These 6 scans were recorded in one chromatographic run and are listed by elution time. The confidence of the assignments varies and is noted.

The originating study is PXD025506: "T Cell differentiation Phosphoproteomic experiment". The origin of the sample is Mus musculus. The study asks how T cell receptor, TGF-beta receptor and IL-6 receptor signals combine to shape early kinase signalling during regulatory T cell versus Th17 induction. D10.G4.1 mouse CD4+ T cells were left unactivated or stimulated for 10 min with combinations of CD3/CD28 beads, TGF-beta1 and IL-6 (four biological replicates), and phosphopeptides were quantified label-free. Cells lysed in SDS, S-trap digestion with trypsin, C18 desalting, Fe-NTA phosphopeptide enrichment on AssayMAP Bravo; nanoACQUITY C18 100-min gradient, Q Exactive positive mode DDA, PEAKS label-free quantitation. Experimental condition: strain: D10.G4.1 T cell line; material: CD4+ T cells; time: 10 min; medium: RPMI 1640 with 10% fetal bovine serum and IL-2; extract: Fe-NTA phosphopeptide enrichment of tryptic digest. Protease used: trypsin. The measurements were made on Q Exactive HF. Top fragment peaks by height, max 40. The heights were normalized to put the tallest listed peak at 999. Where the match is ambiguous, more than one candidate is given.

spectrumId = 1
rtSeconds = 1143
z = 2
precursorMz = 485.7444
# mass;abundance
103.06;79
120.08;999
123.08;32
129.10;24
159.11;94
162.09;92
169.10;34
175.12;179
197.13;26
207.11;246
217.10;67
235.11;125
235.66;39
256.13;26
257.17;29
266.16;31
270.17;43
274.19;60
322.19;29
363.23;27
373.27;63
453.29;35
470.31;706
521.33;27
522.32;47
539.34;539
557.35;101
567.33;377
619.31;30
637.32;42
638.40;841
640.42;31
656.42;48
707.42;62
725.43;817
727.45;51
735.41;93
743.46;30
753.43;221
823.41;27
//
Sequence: FSVS[Phospho]PVVR (confidence 0.99)
Peaks accounted for: y1 (175.12) | y2 (274.19) | y4 (470.31) | y7 (823.41) | b2 (235.11) | y5-H3PO4 (539.34) | y5-H3PO4++ (270.17) | y6-H3PO4 (638.40) | y7-H3PO4 (725.43) | y7-H3PO4++ (363.23) | b2-H2O (217.10) | a2 (207.11) | imm F (120.08)

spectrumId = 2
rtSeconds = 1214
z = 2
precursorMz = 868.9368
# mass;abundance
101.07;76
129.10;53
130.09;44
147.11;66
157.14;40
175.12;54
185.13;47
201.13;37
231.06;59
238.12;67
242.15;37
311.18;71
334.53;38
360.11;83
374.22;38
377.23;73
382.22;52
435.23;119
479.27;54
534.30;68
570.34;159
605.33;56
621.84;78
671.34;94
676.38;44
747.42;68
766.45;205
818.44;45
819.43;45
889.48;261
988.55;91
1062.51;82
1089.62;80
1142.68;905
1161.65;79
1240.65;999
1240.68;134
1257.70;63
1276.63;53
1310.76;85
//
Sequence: LAGAS[Phospho]PATVAAAAAVGSGSK (confidence 0.90)
Peaks accounted for: y1 (147.11) | y5 (435.23) | y6 (534.30) | y7 (605.33) | y8 (676.38) | y9 (747.42) | y10 (818.44) | y11 (889.48) | y12 (988.55) | y13 (1089.62) | y15 (1257.70) | b2 (185.13) | b3 (242.15) | y1-H2O (129.10) | y1-NH3 (130.09) | y15-NH3 (1240.65) | b5-H3PO4 (382.22) | b6-H3PO4 (479.27) | a2 (157.14)

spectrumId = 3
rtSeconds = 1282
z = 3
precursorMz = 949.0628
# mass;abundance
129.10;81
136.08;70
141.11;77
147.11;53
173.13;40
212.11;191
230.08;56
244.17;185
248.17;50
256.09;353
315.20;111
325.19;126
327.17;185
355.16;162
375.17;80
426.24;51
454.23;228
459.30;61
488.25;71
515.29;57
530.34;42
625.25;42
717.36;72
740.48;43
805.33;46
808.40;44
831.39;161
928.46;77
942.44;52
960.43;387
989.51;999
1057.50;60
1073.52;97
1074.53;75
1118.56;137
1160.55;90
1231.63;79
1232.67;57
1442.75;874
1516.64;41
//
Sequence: NPYLLS[Phospho]EEEDGDGDASIENSDAEAPK (confidence 0.98)
Peaks accounted for: y1 (147.11) | y2 (244.17) | y3 (315.20) | y5 (515.29) | y8 (831.39) | y9 (960.43) | y10 (1073.52) | y11 (1160.55) | b3 (375.17) | b4 (488.25) | y1-H2O (129.10) | imm Y (136.08)

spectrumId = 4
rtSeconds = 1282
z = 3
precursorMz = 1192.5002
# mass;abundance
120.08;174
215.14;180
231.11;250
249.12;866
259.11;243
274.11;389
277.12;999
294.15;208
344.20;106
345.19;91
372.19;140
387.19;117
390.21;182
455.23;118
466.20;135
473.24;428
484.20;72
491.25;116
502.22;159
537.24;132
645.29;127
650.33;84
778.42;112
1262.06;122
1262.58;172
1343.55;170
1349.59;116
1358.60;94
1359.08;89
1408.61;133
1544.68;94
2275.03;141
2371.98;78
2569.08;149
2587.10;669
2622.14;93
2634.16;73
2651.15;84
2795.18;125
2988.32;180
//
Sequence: EFITGDVEPTDAESAWHS[Phospho]ENEEEDKLAGDM[Oxidation]K (confidence 0.55); alternatively EFITGDVEPTDAES[Phospho]AWHSENEEEDKLAGDM[Oxidation]K (confidence 0.25); alternatively EFITGDVEPT[Phospho]DAESAWHSENEEEDKLAGDM[Oxidation]K (confidence 0.10)
Localization is not certain.
Peaks accounted for (top candidate): y2 (294.15) | y4 (466.20) | y5 (537.24) | y6 (650.33) | y7 (778.42) | y20 (2371.98) | b2 (277.12) | b3 (390.21) | b4 (491.25) | y11-H2O (1262.58) | y23-H3PO4 (2587.10) | y24-H3PO4++ (1358.60) | b2-H2O (259.11) | b3-H2O (372.19) | b4-H2O (473.24) | b6-H2O (645.29) | b15-H2O (1544.68) | a2 (249.12) | internal IT (215.14) | internal TGD (274.11) | internal ITGD (387.19) | internal EEDK (502.22) | imm F (120.08)

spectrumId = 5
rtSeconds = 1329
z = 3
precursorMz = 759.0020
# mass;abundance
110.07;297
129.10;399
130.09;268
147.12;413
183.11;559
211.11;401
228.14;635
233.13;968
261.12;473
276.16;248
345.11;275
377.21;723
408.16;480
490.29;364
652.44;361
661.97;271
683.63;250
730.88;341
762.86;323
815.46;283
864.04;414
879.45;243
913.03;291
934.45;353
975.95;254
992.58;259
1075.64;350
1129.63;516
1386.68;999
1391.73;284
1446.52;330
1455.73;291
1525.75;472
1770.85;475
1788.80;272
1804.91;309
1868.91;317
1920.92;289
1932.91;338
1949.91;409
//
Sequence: INPYM[Oxidation]SS[Phospho]PC[Carbamidomethyl]HIEM[Oxidation]ILTEK (confidence 0.70); alternatively INPYM[Oxidation]S[Phospho]SPC[Carbamidomethyl]HIEM[Oxidation]ILTEK (confidence 0.10); alternatively INPY[Phospho]M[Oxidation]SSPC[Carbamidomethyl]HIEM[Oxidation]ILTEK (confidence 0.10)
Localization is not certain.
Peaks accounted for (top candidate): y1 (147.12) | y2 (276.16) | y3 (377.21) | y4 (490.29) | y7 (879.45) | y11 (1386.68) | b2 (228.14) | y1-H2O (129.10) | y1-NH3 (130.09) | y7-CH4SO (815.46) | y16-H3PO4 (1949.91) | b2-NH3 (211.11) | internal PYM[Oxidation] (408.16) | imm H (110.07)

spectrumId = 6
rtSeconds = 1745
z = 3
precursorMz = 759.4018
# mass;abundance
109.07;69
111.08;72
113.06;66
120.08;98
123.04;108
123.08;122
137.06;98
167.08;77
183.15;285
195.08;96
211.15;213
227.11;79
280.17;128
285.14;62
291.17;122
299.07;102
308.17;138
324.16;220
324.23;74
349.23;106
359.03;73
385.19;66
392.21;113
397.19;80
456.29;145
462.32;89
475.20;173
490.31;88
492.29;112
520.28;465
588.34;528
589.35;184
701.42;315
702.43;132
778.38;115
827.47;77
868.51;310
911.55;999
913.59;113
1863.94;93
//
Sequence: EEPPEPVPS[Phospho]PIIPILPSISGK (confidence 0.90)
Peaks accounted for: y3 (291.17) | y6 (588.34) | y7 (701.42) | y9 (911.55) | y9++ (456.29) | b7 (778.38) | internal PII (324.23) | internal PPEPV (520.28)